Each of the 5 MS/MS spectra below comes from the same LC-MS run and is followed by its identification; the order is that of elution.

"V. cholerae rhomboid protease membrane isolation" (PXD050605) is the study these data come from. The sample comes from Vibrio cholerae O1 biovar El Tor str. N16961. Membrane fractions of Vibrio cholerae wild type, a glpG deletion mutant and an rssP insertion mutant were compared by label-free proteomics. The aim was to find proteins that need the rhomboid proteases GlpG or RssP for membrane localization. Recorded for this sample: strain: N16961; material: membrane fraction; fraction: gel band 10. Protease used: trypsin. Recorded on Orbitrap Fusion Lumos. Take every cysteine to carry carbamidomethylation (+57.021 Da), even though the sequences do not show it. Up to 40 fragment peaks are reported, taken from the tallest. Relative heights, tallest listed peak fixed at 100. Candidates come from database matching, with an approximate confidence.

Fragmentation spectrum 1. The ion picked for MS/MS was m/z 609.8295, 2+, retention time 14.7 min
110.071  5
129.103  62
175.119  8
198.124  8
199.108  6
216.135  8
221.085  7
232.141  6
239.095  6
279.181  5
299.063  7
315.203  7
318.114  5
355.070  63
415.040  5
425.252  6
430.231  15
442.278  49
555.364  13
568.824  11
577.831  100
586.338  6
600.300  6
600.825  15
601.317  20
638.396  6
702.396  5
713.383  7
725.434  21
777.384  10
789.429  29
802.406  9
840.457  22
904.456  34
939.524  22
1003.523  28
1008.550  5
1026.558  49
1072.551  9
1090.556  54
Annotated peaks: y1 +R (175.119), y2 +G (232.141), y4 +PI (442.278), y5 +I (555.364), y6 +M[+15.9949] (702.396), y7 +S (789.429), y8 +D (904.456), y9 +V (1003.523), y10 +S (1090.556), b2 +KS (216.135), b3 +V (315.203), b4 +D (430.231), b7 +SM[+15.9949]I (777.384), y4-NH3 (425.252), y6-CH4SO (638.396), y7-CH4SO (725.434), y8-CH4SO (840.457), y9-CH4SO (939.524), y10-CH4SO (1026.558), y10-H2O (1072.551), b2-H2O (198.124), b2-NH3 (199.108), b6-CH4SO (600.300), b7-CH4SO (713.383), parent-CH4SO²⁺ (577.831), parent-H2O²⁺ (600.825), parent-NH3²⁺ (601.317)
Proposed peptides: {"KSVDSM[+15.9949]IPIGR": "confident"}

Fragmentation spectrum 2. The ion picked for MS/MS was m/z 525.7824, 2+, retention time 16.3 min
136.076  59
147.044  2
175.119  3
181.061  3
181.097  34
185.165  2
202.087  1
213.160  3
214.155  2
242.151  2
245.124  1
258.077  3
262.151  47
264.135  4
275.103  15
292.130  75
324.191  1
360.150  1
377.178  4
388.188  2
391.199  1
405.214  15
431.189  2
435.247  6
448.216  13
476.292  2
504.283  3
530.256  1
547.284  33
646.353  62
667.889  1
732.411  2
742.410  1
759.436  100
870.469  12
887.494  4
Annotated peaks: y1 +R (175.119), y2 +S (262.151), y3 +D (377.178), y4 +A (448.216), y5 +V (547.284), y6 +V (646.353), y7 +I (759.436), y8 +Q (887.494), b2 +YQ (292.130), b3 +I (405.214), b4 +V (504.283), y2-NH3 (245.124), y3-NH3 (360.150), y4-NH3 (431.189), y5-NH3 (530.256), y7-NH3 (742.410), y8-NH3 (870.469), y8-H2O²⁺ (435.247), b2-NH3 (275.103), b3-NH3 (388.188), a2 (264.135), internal-IV-CO (185.165), internal-IV (213.160), internal-QI-CO (214.155), internal-QI (242.151), Imm-Y (136.076)
Proposed peptides: {"YQIVVADSR": "confident"}

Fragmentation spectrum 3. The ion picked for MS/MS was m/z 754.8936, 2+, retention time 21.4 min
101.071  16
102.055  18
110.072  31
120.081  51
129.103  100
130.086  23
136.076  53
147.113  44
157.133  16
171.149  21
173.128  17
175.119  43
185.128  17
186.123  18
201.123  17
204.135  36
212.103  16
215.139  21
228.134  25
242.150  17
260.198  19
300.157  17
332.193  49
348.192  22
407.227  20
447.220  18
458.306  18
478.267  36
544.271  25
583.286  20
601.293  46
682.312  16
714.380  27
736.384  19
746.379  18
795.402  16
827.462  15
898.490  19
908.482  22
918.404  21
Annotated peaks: y1 +K (147.113), y2 +G (204.135), y4 +GA (332.193), y5 +N[+0.9840] (447.220), y6 +P (544.271), y7 +G (601.293), y8 +L (714.380), y9 +L (827.462), y10 +A (898.490), b2 +KG (186.123), b6 (682.312), b7 +L (795.402), b8 +L (908.482), y1-H2O (129.103), y1-NH3 (130.086), parent-NH3²⁺ (746.379), internal-AL-CO (157.133), internal-AL (185.128), internal-YAL (348.192), Imm-F (120.081), Imm-Y (136.076)
Proposed peptides: {"KGDFYALLGPN[+0.9840]GAGK": "confident"}

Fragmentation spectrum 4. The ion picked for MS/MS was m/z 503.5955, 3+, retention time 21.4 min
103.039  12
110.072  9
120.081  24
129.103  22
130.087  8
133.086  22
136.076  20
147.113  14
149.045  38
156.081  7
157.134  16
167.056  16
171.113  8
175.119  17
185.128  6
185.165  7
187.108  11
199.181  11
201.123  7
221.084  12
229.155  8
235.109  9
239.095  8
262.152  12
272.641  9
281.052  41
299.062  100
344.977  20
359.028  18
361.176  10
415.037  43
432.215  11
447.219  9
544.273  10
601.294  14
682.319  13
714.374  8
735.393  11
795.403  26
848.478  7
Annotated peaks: y1 +K (147.113), y5 (447.219), y6 +P (544.273), y6²⁺ (272.641), y7 +G (601.294), y8 +L (714.374), b6 (682.319), b7 +L (795.403), y1-H2O (129.103), y1-NH3 (130.087), y2-NH3 (187.108), Imm-F (120.081), Imm-Y (136.076)
Proposed peptides: {"KGDFYALLGPN[+0.9840]GAGK": "fairly confident"}

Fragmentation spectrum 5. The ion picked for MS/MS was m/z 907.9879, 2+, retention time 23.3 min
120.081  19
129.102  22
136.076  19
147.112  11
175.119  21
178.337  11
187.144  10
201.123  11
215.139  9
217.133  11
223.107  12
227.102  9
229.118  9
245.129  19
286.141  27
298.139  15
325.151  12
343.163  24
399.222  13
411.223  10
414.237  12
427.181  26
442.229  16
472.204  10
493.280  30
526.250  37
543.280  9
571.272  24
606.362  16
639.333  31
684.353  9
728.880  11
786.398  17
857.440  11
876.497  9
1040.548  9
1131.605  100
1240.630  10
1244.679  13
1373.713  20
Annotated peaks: y1 +K (147.112), y4 +FAQ (493.280), y5 +I (606.362), y10 (1131.605), y11 +I (1244.679), y12 +E (1373.713), b3 +GDL (286.141), b4 +G (343.163), b5 +V (442.229), b6 +E (571.272), b7 +I (684.353), y1-H2O (129.102), b4-H2O (325.151), a5 (414.237), a6 (543.280), internal-DL-CO (201.123), internal-DL (229.118), internal-PAE (298.139), internal-LGVE (399.222), internal-EIPA (411.223), internal-PAEE (427.181), internal-PAEEV (526.250), internal-PAEEVI (639.333), Imm-F (120.081)
Proposed peptides: {"GDLGVEIPAEEVIFAQK": "fairly confident"}